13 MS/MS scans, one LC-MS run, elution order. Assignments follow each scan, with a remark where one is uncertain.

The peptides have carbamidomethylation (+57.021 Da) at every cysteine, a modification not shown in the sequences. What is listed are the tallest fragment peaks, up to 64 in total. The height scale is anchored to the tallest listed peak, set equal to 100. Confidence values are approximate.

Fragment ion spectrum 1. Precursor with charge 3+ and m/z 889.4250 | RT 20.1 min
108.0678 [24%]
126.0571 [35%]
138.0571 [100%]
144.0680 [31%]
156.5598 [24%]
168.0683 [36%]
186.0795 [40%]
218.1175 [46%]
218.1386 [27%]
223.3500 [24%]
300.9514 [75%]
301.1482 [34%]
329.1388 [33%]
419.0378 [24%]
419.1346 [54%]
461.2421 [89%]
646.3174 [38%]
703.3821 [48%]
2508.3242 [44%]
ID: unassigned
Observed mass: 2665.253 Da

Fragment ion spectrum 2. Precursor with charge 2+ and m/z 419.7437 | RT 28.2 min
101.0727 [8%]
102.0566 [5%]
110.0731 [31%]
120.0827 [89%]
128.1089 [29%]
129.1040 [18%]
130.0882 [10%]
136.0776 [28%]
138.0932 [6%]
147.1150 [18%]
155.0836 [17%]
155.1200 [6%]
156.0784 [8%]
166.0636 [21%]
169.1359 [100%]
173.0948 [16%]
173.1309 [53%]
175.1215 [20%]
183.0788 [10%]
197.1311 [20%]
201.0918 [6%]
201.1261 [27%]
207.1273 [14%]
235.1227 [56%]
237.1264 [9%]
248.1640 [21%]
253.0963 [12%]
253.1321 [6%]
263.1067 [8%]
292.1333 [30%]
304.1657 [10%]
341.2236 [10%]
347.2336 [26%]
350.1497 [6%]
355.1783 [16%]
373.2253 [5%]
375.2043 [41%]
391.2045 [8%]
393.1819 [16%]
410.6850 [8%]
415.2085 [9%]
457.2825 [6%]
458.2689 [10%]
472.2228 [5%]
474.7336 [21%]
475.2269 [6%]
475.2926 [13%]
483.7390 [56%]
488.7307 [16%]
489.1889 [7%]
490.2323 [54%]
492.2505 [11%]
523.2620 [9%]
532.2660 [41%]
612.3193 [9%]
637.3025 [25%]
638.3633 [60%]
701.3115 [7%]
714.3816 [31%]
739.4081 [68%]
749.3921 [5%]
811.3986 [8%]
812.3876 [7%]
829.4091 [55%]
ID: VTYQVTK
Est. probability: 98%
Share of listed intensity explained: 29% | Source protein: DNA-directed RNA polymerase subunit epsilon (rpoY, A0AAW8RDJ8) | Organism: Carnobacterium divergens | Observed mass: 837.473 Da | Order not fixed by the main ion series: none
Ion assignments:
101.07  imm Q
129.10  y1-H2O+
130.09  y1-NH3+
136.08  imm Y
147.12  y1+
173.13  a2+
201.13  b2+
248.16  y2+
347.23  y3+
391.20  int(YQV)
393.18  int(TYQ)
457.28  y4-H2O+
458.27  y4-NH3+
475.23  b4-NH3+
475.29  y4+
492.25  b4+
638.36  y5+
739.41  y6+

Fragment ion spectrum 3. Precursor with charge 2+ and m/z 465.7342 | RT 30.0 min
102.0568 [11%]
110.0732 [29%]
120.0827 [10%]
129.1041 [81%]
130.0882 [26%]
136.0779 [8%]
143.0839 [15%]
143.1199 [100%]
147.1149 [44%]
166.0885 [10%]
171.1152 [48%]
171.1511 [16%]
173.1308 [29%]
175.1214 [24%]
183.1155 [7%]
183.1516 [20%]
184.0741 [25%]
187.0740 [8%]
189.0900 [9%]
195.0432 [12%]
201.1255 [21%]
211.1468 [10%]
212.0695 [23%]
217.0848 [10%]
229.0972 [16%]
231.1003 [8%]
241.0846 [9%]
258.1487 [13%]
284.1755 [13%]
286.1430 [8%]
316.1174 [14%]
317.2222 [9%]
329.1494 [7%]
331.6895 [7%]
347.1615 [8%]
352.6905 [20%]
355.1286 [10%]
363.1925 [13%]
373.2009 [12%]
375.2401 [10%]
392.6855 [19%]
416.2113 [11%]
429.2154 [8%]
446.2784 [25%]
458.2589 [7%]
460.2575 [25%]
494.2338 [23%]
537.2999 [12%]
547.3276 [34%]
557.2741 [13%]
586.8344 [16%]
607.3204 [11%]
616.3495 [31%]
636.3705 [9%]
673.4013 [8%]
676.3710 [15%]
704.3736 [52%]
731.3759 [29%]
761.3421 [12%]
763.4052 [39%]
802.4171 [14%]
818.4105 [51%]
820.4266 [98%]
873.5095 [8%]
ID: unknown
Observed mass: 929.454 Da

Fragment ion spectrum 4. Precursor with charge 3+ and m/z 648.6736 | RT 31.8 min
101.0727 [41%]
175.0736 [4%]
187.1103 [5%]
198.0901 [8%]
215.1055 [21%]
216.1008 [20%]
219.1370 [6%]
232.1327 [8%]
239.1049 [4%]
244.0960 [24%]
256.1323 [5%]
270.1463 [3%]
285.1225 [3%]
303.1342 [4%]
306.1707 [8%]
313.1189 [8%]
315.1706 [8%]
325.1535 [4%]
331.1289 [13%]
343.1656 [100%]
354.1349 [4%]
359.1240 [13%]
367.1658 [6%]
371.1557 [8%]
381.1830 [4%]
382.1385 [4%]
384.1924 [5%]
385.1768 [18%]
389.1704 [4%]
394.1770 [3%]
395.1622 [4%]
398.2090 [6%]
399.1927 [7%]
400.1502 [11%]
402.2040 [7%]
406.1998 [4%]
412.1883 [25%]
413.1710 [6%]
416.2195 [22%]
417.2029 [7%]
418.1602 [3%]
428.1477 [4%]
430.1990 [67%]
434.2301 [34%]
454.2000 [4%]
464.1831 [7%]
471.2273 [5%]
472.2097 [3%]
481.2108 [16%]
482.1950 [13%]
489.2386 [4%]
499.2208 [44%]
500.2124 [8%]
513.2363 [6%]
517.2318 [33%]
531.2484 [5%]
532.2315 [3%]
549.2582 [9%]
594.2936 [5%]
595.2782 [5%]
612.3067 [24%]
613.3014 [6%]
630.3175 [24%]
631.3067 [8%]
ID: no reliable match
Observed mass: 1942.999 Da

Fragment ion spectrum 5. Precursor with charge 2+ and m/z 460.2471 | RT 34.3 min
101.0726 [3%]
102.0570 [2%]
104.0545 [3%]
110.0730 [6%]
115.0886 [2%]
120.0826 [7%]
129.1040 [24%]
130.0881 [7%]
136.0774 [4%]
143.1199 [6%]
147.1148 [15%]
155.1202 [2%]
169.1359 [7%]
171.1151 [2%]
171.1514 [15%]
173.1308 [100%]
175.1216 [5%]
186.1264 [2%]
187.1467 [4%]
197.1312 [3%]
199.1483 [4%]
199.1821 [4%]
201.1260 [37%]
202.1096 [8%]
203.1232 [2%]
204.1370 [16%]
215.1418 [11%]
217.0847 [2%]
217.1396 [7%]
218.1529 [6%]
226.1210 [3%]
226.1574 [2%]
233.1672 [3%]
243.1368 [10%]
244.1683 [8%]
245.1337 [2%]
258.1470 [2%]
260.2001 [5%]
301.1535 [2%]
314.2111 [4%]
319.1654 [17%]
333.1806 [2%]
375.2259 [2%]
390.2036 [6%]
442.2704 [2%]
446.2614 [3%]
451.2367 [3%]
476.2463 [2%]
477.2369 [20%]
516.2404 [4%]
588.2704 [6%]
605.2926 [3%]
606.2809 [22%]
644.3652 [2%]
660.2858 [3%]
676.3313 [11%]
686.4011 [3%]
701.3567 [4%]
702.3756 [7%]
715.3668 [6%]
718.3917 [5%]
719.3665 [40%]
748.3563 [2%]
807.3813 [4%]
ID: SIGSAEDLK
Est. probability: 65%
Observed mass: 918.480 Da
Ion assignments:
102.06  imm E
129.10  y1-H2O+
130.09  y1-NH3+
143.12  int(IG-CO)
147.11  y1+
171.12  int(IG)
173.13  a2+
201.13  b2+
258.15  b3+
260.20  y2+
375.23  y3+
451.24  p-H2O++
660.29  b7+
701.36  y7-H2O+
719.37  y7+

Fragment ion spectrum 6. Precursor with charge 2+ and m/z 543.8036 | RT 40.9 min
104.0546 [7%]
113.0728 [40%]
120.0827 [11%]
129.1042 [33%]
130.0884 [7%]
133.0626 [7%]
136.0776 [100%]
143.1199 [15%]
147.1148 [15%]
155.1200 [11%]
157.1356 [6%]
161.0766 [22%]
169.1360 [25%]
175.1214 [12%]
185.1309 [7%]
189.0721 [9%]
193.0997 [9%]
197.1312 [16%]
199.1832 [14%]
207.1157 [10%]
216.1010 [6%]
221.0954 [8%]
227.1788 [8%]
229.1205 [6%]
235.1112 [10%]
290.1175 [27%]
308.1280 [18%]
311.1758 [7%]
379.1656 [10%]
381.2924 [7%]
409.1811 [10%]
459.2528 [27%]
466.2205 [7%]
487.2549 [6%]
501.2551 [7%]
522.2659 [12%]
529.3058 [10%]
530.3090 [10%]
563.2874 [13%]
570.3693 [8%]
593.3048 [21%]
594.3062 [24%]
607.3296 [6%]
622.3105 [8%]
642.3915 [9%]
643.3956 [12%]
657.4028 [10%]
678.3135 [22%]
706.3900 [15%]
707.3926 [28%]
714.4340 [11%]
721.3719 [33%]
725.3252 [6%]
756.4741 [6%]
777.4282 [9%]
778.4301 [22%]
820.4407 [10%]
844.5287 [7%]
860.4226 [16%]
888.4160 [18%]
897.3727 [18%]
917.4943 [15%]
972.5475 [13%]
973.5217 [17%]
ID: no confident match
Observed mass: 1085.593 Da

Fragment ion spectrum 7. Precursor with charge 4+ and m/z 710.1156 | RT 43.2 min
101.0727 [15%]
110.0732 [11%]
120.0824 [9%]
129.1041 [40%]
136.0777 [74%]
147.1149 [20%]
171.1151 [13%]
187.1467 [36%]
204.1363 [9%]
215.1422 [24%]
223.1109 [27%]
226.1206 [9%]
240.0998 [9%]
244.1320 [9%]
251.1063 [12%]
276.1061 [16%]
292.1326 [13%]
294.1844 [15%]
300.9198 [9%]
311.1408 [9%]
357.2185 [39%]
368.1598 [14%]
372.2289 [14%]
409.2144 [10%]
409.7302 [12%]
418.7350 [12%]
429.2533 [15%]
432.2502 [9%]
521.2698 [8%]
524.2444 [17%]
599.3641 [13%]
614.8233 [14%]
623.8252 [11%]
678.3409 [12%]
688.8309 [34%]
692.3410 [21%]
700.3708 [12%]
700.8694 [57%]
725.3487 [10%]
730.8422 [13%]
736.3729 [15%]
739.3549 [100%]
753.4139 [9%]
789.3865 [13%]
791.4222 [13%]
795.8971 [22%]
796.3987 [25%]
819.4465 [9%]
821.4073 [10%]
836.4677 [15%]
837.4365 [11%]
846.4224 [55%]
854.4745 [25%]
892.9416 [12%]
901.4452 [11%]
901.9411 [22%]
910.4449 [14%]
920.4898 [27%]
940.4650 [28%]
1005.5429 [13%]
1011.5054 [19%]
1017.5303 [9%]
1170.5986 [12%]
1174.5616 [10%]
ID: no confident match
Observed mass: 2836.433 Da

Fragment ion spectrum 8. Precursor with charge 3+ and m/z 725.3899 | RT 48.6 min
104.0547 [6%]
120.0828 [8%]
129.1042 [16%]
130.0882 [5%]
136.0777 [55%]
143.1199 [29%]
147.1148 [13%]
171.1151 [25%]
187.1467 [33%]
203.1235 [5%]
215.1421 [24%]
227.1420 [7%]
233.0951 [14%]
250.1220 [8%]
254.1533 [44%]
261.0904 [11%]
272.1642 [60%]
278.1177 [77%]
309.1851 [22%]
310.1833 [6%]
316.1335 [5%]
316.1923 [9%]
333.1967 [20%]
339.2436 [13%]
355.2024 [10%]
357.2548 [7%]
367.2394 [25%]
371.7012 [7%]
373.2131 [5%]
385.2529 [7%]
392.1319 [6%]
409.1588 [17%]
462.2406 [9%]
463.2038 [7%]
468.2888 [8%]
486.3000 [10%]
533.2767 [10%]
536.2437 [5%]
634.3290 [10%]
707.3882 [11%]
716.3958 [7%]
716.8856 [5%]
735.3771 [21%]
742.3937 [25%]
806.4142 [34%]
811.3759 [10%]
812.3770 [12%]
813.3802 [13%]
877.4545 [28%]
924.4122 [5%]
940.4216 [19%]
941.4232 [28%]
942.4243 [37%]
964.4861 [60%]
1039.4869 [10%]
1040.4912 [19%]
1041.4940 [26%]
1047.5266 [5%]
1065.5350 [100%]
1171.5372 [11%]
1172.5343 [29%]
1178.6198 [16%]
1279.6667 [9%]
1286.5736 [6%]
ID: none found
Observed mass: 2173.148 Da

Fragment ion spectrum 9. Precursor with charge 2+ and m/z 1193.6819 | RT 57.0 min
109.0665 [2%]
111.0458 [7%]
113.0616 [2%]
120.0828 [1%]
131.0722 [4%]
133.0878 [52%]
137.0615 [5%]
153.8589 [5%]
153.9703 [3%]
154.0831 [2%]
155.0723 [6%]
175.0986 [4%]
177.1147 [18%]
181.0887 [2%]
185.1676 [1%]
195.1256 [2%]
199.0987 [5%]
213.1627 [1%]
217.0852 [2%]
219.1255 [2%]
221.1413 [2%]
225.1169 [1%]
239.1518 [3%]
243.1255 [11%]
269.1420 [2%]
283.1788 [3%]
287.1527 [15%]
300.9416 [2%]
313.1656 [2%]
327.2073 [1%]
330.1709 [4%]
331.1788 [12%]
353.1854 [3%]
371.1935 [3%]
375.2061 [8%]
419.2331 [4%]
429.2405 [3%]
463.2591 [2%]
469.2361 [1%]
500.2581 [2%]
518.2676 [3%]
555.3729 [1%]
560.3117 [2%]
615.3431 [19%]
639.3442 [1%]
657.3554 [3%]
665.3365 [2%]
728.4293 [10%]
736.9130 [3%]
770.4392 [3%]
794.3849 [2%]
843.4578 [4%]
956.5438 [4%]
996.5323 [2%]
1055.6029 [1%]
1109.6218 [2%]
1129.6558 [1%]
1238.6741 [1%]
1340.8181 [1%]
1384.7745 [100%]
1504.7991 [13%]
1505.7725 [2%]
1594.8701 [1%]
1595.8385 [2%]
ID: unassigned
Observed mass: 2385.349 Da

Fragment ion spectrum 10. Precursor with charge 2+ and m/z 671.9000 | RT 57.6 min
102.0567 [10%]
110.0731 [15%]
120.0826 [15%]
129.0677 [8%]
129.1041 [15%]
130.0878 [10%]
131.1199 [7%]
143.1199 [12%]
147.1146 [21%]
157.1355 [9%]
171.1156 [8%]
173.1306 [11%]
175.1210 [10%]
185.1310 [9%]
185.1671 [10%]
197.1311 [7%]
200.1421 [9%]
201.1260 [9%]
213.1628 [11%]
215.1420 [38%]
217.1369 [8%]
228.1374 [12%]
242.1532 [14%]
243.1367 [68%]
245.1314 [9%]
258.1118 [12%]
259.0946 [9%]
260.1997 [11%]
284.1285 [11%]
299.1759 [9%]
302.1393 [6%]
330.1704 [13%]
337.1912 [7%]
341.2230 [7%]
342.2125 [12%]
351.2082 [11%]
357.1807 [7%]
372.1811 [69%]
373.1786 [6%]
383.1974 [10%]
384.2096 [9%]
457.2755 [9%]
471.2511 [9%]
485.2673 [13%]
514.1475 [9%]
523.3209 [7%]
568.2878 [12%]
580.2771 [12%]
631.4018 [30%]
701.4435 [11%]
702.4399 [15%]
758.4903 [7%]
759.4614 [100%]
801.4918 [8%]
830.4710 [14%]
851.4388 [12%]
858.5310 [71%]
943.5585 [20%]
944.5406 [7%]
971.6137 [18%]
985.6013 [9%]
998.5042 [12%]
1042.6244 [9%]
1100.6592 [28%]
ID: LEEIVGAPLFVR
Est. probability: 99%
Share of listed intensity explained: 55% | Observed mass: 1341.785 Da | Order not fixed by the main ion series: L1-E2, P8-V11
Ion assignments:
102.06  imm E
120.08  imm F
129.07  int(GA)
175.12  y1+
185.17  int(IV-CO)
213.16  int(IV)
215.14  a2+
228.14  int(VGA)
243.14  b2+
259.09  int(EE)
341.22  int(IVGA)
372.18  b3+
471.25  int(EEIV)
485.27  b4+
631.40  y5+
702.44  y6+
759.46  y7+
858.53  y8+
971.61  y9+
1100.66  y10+
Looks chimeric with: ENGDDVFVHFSAIGGDGFK [z=3] - y1+ 147.11, y3+ 351.21, y6+ 580.28, y9+ 851.44, y10+ 998.50

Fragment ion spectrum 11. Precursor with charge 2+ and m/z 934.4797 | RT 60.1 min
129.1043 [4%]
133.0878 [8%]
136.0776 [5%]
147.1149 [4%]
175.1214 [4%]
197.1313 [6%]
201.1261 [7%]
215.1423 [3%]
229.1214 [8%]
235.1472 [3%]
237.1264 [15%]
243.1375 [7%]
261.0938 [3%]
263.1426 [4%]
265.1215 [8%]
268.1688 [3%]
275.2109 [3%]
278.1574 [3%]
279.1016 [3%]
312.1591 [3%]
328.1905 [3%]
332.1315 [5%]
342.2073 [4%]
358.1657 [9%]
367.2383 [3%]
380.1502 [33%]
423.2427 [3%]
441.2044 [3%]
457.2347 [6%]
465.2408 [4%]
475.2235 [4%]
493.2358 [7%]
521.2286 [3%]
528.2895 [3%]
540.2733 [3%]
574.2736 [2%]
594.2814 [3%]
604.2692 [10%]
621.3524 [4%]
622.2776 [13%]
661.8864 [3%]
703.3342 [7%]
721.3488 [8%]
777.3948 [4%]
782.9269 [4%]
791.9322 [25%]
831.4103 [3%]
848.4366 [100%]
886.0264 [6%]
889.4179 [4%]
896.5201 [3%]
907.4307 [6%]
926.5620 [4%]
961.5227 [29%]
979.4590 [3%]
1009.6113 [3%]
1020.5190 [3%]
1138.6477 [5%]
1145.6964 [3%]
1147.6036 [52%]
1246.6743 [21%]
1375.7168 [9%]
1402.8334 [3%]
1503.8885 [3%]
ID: TYDLEVWIPAQETFR
Est. probability: 98%
Share of listed intensity explained: 75% | Source protein: Serine--tRNA ligase (serS, A0AAW8RA39) | Organism: Carnobacterium divergens | Observed mass: 1866.945 Da | Order not fixed by the main ion series: T1-Y2, P9-E12, T13-F14
Ion assignments:
136.08  imm Y
175.12  y1+
201.13  int(DL-CO)
215.14  int(LE-CO)
229.12  int(DL)
237.13  a2+
243.14  int(LE)
265.12  b2+
279.10  int(YD)
342.21  int(LEV)
358.17  int(DLE)
380.15  b3+
423.24  y3+
457.23  int(DLEV)
465.24  a4+
475.22  b4-H2O+
493.24  b4+
521.23  int(YDLE)
528.29  int(LEVW)
594.28  a5+
604.27  b5-H2O+
622.28  b5+
703.33  b6-H2O+
721.35  b6+
831.41  y7-NH3+
848.44  y7+
889.42  b7-H2O+
907.43  b7+
961.52  y8+
1020.52  b8+
1147.60  y9+
1246.67  y10+
1375.72  y11+

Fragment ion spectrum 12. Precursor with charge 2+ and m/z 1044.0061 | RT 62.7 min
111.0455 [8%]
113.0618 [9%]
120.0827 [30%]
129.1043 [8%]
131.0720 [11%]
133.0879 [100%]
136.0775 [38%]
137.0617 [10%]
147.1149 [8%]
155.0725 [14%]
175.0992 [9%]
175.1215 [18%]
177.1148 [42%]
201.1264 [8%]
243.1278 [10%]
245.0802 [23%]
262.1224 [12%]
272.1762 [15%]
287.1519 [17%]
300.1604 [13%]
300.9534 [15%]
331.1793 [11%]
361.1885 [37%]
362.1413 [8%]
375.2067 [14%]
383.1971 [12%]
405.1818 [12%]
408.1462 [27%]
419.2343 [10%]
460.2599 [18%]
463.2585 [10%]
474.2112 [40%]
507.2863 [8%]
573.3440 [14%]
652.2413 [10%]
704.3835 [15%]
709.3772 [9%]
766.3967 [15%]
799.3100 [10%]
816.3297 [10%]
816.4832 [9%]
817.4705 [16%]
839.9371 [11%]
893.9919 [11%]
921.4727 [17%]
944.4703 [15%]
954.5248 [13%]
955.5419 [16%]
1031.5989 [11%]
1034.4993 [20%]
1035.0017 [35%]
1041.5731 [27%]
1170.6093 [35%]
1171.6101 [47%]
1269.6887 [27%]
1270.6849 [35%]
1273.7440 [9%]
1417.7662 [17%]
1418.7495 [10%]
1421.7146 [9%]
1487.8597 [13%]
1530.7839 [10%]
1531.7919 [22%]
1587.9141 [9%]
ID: no peptide assigned
Observed mass: 2085.998 Da

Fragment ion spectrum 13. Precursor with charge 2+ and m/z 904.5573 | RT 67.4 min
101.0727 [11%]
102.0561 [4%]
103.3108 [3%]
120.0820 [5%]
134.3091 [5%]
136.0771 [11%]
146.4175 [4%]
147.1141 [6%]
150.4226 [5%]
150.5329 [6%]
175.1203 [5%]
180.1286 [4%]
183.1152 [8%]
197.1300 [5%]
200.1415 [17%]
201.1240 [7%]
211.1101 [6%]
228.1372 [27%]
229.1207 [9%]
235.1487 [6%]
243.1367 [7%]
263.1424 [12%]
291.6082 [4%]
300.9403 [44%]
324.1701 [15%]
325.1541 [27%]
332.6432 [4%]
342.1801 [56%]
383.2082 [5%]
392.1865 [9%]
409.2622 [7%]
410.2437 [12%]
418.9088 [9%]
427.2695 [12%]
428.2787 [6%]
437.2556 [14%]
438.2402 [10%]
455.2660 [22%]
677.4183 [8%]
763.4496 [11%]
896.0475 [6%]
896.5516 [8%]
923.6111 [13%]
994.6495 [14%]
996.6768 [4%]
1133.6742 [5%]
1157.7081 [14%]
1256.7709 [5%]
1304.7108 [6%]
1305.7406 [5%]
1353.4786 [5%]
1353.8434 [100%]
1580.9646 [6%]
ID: QVNIPVYAGPLALALIR
Est. probability: 99%
Share of listed intensity explained: 66% | Source protein: Ribonuclease J (rnj, A0A2R8A0Y3) | Organism: Carnobacterium divergens | Observed mass: 1807.100 Da | Order not fixed by the main ion series: Q1-V2, G9-I16
Ion assignments:
101.07  a1+
136.08  imm Y
175.12  y1+
197.13  int(PV)
200.14  a2+
211.11  b2-NH3+
228.14  b2+
263.14  int(VY)
324.17  b3-H2O+
325.15  b3-NH3+
342.18  b3+
427.27  a4+
437.26  b4-H2O+
438.24  b4-NH3+
455.27  b4+
677.42  y13++
896.05  p-NH3++
896.55  p-NH3++ 13C
923.61  y9+
994.65  y10+
1157.71  y11+
1256.77  y12+
1353.84  y13+
1580.96  y15+

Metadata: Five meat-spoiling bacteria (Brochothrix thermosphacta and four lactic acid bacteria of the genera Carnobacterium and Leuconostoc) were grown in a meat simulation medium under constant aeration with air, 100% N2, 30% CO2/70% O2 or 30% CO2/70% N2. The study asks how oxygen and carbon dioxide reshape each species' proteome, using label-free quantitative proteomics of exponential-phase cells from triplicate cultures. Experimental condition: material: bacterial cells; medium: meat simulation medium; time: exponential growth phase. Protein cleavage by trypsin. These are HCD spectra acquired on Q Exactive HF-X.